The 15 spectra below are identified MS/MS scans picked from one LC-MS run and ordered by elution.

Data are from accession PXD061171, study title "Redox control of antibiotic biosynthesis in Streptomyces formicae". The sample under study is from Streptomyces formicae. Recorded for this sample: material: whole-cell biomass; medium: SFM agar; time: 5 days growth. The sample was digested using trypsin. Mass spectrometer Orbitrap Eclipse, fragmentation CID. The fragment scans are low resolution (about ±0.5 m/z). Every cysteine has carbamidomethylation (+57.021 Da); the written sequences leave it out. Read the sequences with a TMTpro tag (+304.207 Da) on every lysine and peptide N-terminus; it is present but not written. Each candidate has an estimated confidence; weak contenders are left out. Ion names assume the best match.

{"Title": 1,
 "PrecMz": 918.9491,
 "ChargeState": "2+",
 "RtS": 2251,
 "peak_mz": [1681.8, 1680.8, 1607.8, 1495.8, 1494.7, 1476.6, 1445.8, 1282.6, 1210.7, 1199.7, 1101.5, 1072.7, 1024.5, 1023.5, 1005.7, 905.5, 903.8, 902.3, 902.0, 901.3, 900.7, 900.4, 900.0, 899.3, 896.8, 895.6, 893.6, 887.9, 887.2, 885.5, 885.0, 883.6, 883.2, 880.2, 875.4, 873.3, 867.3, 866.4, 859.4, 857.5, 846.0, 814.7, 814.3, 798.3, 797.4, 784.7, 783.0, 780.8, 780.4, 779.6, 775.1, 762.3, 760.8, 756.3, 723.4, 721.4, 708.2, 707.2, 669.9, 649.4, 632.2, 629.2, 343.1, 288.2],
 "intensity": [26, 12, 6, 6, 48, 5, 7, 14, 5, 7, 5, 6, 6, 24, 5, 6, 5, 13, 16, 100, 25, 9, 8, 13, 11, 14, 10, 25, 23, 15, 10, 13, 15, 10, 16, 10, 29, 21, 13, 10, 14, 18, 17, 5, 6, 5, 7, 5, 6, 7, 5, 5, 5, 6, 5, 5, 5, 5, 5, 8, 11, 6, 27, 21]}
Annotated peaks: 343.1 = y3 +PAR | 814.3 = y8 | 1101.5 = y11 +TAD | 1445.8 = y14 +TEN | 723.4 = y14(2+) | 1023.5 = b7 | 1282.6 = b10 +TSA | 1494.7 = b12 +PD | 797.4 = y8-17 | 1476.6 = b12-18 | 1024.5 = b7 M+1 | 1495.8 = b12 M+1
Leading candidate: STENTADTSAPDPAR
Conf.: 0.90
Monoisotopic mass: 1835.8822 Da | Bonds covered: 5 of 14 | Taxon: Streptomyces formicae

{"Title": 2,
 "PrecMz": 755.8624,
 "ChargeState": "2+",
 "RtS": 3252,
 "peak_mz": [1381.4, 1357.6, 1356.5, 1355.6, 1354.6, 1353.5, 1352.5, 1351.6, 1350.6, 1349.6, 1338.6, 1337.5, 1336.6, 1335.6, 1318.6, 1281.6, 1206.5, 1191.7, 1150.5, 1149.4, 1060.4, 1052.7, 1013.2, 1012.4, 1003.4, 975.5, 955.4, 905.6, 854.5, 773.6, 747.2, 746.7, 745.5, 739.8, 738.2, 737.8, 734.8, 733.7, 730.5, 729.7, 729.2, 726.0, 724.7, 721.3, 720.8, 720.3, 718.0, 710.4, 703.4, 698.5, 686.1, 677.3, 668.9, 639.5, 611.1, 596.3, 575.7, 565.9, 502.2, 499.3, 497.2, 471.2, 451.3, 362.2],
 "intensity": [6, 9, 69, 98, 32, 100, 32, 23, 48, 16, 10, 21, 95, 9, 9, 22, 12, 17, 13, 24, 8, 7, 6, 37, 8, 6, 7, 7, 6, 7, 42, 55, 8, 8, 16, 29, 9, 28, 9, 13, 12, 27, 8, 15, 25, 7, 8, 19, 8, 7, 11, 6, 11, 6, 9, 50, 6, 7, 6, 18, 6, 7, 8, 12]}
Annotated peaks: 854.5 = y6 | 955.4 = y7 +T | 1012.4 = y8 +G | 1149.4 = y9 +H | 362.2 = b1 +G | 499.3 = b2 +H | 1003.4 = b6 | 502.2 = b6(2+) | 1336.6 = b9 +FAD | 668.9 = b9(2+) | 677.3 = y5-17 | 1318.6 = b9-18 | 471.2 = a2 | 975.5 = a6 | 746.7 = p-18(2+) | 1013.2 = y8 M+1 | 1337.5 = b9 M+1
Leading candidate: GHGTCWFADR
Conf.: 0.99
Monoisotopic mass: 1509.7108 Da | Bonds covered: 6 of 9 | Taxon: Streptomyces formicae

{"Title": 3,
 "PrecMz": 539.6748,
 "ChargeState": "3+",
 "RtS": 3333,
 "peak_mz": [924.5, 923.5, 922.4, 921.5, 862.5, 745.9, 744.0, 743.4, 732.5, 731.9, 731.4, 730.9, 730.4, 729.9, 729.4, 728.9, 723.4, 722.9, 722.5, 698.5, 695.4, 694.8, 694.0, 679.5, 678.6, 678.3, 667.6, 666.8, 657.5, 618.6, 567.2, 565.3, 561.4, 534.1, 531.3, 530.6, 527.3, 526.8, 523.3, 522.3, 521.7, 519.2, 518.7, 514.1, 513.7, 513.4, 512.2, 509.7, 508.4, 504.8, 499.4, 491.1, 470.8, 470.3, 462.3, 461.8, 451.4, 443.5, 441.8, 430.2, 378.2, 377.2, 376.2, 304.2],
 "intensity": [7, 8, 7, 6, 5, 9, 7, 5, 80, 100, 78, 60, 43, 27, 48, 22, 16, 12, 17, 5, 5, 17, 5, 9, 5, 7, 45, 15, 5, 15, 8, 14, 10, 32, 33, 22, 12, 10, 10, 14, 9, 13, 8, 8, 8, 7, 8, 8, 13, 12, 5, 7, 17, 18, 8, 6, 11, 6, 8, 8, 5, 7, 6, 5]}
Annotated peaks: 451.4 = y1 +K | 508.4 = y2 +G | 565.3 = y3 +G | 678.6 = y4 +L | 470.3 = b5(2+) | 527.3 = b6(2+) +L | 679.5 = b3-18 | 534.1 = p-18(3+)
Leading candidate: RVHLELGGK
Conf.: 0.90
Monoisotopic mass: 1616.0019 Da | Bonds covered: 4 of 8

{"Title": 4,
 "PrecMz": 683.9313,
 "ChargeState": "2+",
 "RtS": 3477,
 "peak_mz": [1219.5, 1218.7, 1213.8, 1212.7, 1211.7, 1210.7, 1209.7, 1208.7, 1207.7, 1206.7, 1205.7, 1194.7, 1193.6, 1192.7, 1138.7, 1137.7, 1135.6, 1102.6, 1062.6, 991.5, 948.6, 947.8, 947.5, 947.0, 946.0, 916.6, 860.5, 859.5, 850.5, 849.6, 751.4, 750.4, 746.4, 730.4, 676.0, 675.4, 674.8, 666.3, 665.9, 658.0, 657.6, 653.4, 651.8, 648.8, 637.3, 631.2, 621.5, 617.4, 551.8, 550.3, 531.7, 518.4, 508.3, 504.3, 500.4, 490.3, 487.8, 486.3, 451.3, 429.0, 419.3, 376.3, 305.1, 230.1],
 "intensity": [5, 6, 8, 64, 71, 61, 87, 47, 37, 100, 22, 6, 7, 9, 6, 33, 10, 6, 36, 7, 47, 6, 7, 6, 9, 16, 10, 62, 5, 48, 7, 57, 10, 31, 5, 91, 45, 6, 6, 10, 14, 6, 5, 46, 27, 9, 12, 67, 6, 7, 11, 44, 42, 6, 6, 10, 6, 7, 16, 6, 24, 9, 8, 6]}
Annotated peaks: 451.3 = y1 +K | 550.3 = y2 +V | 621.5 = y3 +A | 750.4 = y4 +E | 991.5 = y6 +QL | 376.3 = b1 +A | 504.3 = b2 +Q | 617.4 = b3 +L | 746.4 = b4 +E | 916.6 = b6 +AV | 486.3 = b2-18 | 674.8 = p-18(2+) | 751.4 = y4 M+1
Leading candidate: AQLEAVK
Conf.: 0.99
Monoisotopic mass: 1365.8477 Da | Bonds covered: 6 of 6 | Taxon: Streptomyces formicae

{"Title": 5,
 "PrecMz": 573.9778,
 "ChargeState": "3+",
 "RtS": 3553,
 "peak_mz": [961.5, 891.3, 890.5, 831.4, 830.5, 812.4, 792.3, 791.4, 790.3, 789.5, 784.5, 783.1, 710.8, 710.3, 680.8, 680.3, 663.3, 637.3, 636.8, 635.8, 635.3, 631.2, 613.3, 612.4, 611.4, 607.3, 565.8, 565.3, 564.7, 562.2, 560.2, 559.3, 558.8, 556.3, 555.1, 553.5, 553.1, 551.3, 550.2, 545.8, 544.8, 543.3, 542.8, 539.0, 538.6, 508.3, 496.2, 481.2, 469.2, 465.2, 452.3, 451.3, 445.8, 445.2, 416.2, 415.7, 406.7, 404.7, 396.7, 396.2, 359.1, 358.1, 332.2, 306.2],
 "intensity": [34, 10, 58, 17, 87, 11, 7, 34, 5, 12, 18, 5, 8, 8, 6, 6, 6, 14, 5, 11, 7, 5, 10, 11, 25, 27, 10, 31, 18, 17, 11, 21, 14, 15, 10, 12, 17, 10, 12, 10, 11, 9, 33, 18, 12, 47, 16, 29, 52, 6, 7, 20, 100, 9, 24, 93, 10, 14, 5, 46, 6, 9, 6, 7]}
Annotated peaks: 830.5 = y8 | 415.7 = y8(2+) | 465.2 = y9(2+) +V | 663.3 = b3 +NDE | 791.4 = b4 +Q | 890.5 = b5 +V | 544.8 = b7(2+) +PT | 680.3 = b10(2+) +ALS | 543.3 = y5-18 | 635.3 = a3 | 792.3 = b4 M+1 | 831.4 = y8 M+1 | 891.3 = b5 M+1
Leading candidate: NDEQVPTALSSVR
Conf.: 0.90
Monoisotopic mass: 1718.9124 Da | Bonds covered: 5 of 12 | Taxon: Streptomyces formicae

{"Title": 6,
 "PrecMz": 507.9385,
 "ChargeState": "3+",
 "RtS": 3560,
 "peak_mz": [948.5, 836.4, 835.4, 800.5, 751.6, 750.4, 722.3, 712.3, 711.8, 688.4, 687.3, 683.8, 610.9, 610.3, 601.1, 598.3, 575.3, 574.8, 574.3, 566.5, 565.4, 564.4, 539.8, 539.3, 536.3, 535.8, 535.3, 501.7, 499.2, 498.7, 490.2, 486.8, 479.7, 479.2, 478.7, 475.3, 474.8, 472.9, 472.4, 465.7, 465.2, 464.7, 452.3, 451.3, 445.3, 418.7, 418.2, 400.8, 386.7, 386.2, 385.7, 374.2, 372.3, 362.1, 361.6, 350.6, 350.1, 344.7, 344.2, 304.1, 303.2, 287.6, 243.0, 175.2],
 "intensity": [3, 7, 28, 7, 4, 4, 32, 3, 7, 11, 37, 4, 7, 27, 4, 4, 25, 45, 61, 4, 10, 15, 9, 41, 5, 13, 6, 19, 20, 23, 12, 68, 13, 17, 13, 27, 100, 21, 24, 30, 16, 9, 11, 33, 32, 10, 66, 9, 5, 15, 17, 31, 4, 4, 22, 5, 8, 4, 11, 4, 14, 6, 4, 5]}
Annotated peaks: 175.2 = y1 +R | 303.2 = y2 +Q | 374.2 = y3 +A | 445.3 = y4 +A | 574.3 = y5 +E | 287.6 = y5(2+) | 687.3 = y6 +L | 344.2 = y6(2+) | 800.5 = y7 +L | 400.8 = y7(2+) | 722.3 = b3 +CQE | 835.4 = b4 +L | 418.2 = b4(2+) | 948.5 = b5 +L | 474.8 = b5(2+) | 539.3 = b6(2+) +E | 574.8 = b7(2+) +A | 610.3 = b8(2+) +A | 465.2 = b1 or y8(2+) | 688.4 = y6 M+1 | 836.4 = b4 M+1
Leading candidate: CQELLEAAQR
Conf.: 0.99
Monoisotopic mass: 1520.7942 Da | Bonds covered: 7 of 9 | Taxon: Streptomyces formicae

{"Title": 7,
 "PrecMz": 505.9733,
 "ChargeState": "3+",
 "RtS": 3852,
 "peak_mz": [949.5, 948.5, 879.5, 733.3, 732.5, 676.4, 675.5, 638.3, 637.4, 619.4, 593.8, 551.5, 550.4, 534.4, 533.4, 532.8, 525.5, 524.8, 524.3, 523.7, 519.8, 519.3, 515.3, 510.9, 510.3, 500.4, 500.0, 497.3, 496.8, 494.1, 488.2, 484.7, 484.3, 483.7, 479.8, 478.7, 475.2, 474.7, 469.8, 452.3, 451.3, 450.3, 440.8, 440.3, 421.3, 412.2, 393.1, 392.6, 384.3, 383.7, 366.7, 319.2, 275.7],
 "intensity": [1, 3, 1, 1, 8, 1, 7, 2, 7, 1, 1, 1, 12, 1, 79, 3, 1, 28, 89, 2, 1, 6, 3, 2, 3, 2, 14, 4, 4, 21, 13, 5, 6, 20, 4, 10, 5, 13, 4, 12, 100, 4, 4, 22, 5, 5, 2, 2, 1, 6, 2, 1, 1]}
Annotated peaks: 451.3 = y1 +K | 550.4 = y2 +V | 637.4 = y3 +S | 392.6 = y4(2+) +M[Oxidation] | 421.3 = y5(2+) +G | 675.5 = b4 | 732.5 = b5 +G | 879.5 = b6 +M[Oxidation] | 440.3 = b6(2+) | 483.7 = b7(2+) +S | 533.4 = b8(2+) +V | 383.7 = y4-18(2+) | 412.2 = y5-18(2+) | 497.3 = y7-18(2+) | 948.5 = b7-18 | 474.7 = b7-18(2+) | 524.3 = b8-18(2+) | 500.0 = p-18(3+) | 452.3 = y1 M+1 | 551.5 = y2 M+1 | 638.3 = y3 M+1 | 676.4 = b4 M+1 | 733.3 = b5 M+1 | 949.5 = b7-18 M+1
Leading candidate: LSGLGM[Oxidation]SVK
Conf.: 0.99
Monoisotopic mass: 1514.8987 Da | Bonds covered: 5 of 8 | Taxon: Streptomyces formicae

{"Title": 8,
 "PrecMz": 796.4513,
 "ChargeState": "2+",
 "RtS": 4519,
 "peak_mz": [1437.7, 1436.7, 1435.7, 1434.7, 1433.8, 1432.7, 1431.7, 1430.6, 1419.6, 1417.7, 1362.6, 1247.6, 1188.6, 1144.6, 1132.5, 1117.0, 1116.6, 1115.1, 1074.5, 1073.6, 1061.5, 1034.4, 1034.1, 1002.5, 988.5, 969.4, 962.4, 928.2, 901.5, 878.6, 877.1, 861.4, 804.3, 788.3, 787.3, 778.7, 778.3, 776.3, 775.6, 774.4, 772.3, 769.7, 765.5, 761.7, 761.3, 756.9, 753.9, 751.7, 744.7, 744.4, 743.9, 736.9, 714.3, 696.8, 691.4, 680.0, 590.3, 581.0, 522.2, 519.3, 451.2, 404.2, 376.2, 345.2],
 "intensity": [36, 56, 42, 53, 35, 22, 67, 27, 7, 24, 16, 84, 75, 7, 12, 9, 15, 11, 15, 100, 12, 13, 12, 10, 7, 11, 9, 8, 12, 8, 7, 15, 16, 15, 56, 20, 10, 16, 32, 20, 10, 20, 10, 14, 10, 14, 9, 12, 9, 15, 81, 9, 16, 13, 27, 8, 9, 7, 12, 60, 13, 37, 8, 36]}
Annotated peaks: 345.2 = y3 +AVR | 901.5 = y9 | 451.2 = y9(2+) | 1002.5 = y10 +T | 1073.6 = y11 +A | 1188.6 = y12 +D | 404.2 = b1 +V | 519.3 = b2 +D | 590.3 = b3 +A | 691.4 = b4 +T | 804.3 = b5 +L | 861.4 = b6 +G | 962.4 = b7 +T | 1061.5 = b8 +V | 1132.5 = b9 +A | 1247.6 = b10 +D | 1417.7 = b12 +AV | 376.2 = a1 | 787.3 = p-18(2+) | 1074.5 = y11 M+1
Leading candidate: VDATLGTVADAVR
Conf.: 0.99
Monoisotopic mass: 1590.8902 Da | Bonds covered: 11 of 12 | Taxon: Streptomyces formicae

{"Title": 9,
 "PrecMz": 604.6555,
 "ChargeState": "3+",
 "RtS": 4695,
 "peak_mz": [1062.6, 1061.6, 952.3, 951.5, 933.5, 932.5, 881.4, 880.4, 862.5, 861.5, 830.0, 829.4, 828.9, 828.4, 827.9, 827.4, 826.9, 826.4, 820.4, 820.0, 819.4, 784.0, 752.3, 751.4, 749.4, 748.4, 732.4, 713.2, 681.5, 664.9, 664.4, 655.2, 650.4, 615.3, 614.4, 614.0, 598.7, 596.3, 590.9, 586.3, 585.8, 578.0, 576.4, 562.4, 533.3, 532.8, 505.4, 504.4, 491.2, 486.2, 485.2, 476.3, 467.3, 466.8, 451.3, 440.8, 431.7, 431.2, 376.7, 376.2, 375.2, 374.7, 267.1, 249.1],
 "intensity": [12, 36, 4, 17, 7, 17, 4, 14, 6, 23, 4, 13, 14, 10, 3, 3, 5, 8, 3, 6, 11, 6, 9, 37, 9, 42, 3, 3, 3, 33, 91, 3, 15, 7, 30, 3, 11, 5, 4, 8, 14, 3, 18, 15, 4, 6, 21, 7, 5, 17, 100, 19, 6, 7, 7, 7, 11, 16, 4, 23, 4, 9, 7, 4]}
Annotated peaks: 485.2 = y5 | 614.4 = y6 +E | 751.4 = y7 +H | 376.2 = y7(2+) | 880.4 = y8 +E | 440.8 = y8(2+) | 951.5 = y9 +A | 476.3 = y9(2+) | 532.8 = y10(2+) +L | 491.2 = b1 +W | 562.4 = b2 +A | 374.7 = b3(2+) +W | 861.5 = b4 +L | 932.5 = b5 +A | 1061.6 = b6 +E | 664.4 = b8(2+) +HE | 784.0 = b11(2+) +PAA | 819.4 = b12(2+) +A | 596.3 = y6-18 | 431.7 = y8-18(2+) or b4(2+) | 748.4 = b3 or b10(2+) | 598.7 = p-18(3+) | 486.2 = y5 M+1 | 615.3 = y6 M+1 | 752.3 = y7 M+1 | 862.5 = b4 M+1 | 881.4 = y8 M+1 | 952.3 = y9 M+1 | 1062.6 = b6 M+1
Leading candidate: WAWLAEHEPAAAR
Conf.: 0.99
Monoisotopic mass: 1810.9439 Da | Bonds covered: 10 of 12 | Taxon: Streptomyces formicae

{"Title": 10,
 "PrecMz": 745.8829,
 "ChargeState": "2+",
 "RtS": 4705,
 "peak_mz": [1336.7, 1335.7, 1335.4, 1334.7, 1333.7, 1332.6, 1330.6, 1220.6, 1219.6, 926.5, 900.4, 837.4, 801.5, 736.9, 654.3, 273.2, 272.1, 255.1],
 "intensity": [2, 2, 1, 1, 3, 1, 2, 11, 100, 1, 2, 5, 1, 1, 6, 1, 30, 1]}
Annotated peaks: 272.1 = y2 +PR | 837.4 = y7 | 654.3 = b3 +AYD | 900.4 = b5 +FV | 1219.6 = b8 +GFD | 255.1 = y2-17 | 1220.6 = b8 M+1
Leading candidate: AYDFVGFDPR
Conf.: 0.90
Monoisotopic mass: 1489.7526 Da | Bonds covered: 3 of 9 | Taxon: Streptomyces formicae

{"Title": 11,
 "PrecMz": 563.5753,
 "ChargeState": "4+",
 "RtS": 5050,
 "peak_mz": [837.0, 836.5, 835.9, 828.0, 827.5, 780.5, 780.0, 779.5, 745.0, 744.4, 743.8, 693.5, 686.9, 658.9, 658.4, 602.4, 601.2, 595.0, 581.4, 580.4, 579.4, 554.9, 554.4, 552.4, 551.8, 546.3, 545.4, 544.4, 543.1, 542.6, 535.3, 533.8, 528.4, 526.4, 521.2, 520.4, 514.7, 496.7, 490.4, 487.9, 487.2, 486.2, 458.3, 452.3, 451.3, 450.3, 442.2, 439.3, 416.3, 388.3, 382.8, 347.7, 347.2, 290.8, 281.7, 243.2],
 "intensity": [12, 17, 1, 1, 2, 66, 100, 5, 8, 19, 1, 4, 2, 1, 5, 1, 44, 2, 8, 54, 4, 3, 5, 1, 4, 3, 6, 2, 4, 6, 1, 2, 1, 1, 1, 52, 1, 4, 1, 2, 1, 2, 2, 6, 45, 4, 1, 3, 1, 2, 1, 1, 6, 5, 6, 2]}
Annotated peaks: 451.3 = y1 +K | 580.4 = y2 +E | 290.8 = y2(2+) | 693.5 = y3 +L | 347.2 = y3(2+) | 544.4 = b7(2+) | 658.4 = b9(2+) +DL | 744.4 = b11(2+) +GD | 780.0 = b12(2+) +A | 836.5 = b13(2+) +L | 452.3 = y1 M+1 | 581.4 = y2 M+1
Leading candidate: LRDEGVLDLGDALEK
Conf.: 0.99
Monoisotopic mass: 2250.2717 Da | Bonds covered: 6 of 14 | Taxon: Streptomyces formicae

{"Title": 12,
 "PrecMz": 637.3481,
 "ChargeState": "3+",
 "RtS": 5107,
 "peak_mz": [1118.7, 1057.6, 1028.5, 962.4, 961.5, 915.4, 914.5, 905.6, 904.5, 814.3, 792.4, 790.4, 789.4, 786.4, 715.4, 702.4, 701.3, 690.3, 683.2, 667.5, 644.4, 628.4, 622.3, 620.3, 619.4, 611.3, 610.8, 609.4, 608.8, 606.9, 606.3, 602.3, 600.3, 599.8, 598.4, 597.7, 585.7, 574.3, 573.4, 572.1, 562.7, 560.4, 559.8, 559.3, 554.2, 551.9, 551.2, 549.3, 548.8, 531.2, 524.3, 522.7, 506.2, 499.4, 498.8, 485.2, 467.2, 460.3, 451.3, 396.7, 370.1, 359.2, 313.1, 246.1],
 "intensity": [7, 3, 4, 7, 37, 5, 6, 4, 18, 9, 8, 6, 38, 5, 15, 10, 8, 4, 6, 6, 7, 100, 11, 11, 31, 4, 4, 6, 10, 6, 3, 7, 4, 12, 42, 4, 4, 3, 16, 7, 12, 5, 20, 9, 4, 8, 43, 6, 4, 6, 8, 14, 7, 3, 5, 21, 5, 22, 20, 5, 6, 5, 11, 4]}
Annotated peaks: 644.4 = y6 | 715.4 = y7 +A | 786.4 = y8 +A | 498.8 = y10(2+) +PL | 549.3 = b2 +ED | 914.5 = b7 | 506.2 = b8(2+) +P | 562.7 = b9(2+) +L | 598.4 = b10(2+) +A | 628.4 = b3-18
Leading candidate: EDPPGGGPLAALDAGLR
Conf.: 0.90
Monoisotopic mass: 1909.0230 Da | Bonds covered: 6 of 16 | Taxon: Streptomyces formicae

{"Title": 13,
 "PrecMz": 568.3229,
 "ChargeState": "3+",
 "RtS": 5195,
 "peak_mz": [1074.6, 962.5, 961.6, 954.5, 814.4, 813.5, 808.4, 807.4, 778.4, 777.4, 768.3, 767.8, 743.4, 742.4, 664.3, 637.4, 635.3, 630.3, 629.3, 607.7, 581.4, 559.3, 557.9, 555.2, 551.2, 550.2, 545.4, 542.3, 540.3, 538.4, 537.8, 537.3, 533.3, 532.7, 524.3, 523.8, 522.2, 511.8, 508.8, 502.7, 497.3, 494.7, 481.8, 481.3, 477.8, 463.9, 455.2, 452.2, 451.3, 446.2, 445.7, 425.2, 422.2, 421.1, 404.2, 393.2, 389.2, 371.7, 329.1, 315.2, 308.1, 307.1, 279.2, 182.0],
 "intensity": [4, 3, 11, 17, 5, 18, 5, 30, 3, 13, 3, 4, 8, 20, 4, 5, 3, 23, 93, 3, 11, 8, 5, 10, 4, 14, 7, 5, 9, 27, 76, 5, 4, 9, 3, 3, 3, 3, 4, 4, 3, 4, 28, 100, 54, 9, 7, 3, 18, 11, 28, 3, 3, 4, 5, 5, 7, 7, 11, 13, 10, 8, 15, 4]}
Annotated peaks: 629.3 = y5 | 315.2 = y5(2+) | 742.4 = y6 +L | 371.7 = y6(2+) | 813.5 = y7 +A | 463.9 = y8(2+) +L | 664.3 = b3 +TEE | 777.4 = b4 +L | 961.6 = b6 +LA | 481.3 = b6(2+) | 1074.6 = b7 +L | 537.8 = b7(2+) | 630.3 = y5 M+1 | 743.4 = y6 M+1 | 778.4 = b4 M+1 | 814.4 = y7 M+1 | 962.5 = b6 M+1
Leading candidate: TEELLALPLDER
Conf.: 0.99
Monoisotopic mass: 1701.9474 Da | Bonds covered: 5 of 11 | Taxon: Streptomyces formicae

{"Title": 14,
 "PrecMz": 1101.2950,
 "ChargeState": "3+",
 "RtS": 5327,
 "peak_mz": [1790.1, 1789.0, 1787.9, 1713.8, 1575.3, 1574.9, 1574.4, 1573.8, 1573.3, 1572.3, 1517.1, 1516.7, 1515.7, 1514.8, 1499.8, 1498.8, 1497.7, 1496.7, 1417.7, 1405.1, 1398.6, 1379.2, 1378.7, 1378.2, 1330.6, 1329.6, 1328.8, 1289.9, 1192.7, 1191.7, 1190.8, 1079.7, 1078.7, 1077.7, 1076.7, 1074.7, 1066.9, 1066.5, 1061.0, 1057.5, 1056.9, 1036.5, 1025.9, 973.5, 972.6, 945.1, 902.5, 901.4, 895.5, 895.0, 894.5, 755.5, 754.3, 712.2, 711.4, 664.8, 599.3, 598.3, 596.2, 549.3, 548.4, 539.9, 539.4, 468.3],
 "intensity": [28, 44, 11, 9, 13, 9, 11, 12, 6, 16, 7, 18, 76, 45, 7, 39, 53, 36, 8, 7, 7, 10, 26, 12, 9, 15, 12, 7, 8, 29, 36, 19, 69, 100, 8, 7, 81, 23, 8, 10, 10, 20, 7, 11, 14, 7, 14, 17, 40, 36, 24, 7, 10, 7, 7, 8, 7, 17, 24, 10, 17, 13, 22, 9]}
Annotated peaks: 548.4 = y2 +PK | 1077.7 = y4 +PK | 539.4 = y4(2+) | 1190.8 = y5 +L | 1289.9 = y6 +V | 1787.9 = y10 | 895.0 = y10(2+) | 468.3 = b1 +Y | 596.2 = b2 +Q | 754.3 = b4 +GT | 901.4 = b5 +F | 972.6 = b6 +A | 1328.8 = b9 +EQV | 664.8 = b9(2+) | 1514.8 = b11 +SV | 1056.9 = b16(2+) | 1378.2 = b19(2+) +LPK | 1398.6 = b10-17 | 1496.7 = b11-18 | 1078.7 = y4 M+1 | 1191.7 = y5 M+1
Leading candidate: YQGTFAEQVSVPTWNVLPKPK
Conf.: 0.99
Monoisotopic mass: 3300.8692 Da | Bonds covered: 11 of 20 | Taxon: Streptomyces formicae

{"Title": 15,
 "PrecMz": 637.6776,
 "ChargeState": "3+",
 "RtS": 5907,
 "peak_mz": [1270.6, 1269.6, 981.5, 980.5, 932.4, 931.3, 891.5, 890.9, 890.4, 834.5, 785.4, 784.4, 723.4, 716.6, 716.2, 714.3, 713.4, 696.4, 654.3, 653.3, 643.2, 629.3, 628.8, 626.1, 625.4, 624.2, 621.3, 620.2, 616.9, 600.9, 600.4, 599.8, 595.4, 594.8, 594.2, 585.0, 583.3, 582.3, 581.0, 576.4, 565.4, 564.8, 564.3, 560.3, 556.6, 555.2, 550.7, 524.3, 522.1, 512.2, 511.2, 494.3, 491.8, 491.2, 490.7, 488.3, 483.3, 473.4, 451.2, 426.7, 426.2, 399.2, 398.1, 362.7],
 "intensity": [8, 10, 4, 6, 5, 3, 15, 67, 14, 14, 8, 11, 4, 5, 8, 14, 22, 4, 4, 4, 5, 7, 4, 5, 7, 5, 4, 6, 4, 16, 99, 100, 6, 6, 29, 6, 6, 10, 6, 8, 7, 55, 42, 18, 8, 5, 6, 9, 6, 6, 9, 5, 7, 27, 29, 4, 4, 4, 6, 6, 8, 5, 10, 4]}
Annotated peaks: 713.4 = y7 | 784.4 = y8 +A | 576.4 = b3 +SIA | 723.4 = b4 +F | 980.5 = b6 +QE | 490.7 = b6(2+) | 564.3 = b7(2+) +F | 599.8 = b8(2+) +A | 1269.6 = b9 +A | 890.9 = b14(2+) | 398.1 = y4-18 | 625.4 = y6-17 | 981.5 = b6 M+1 | 1270.6 = b9 M+1
Leading candidate: SIAFQEFAAPEGNLI
Conf.: 0.90
Monoisotopic mass: 1910.0110 Da | Bonds covered: 7 of 14 | Taxon: Streptomyces formicae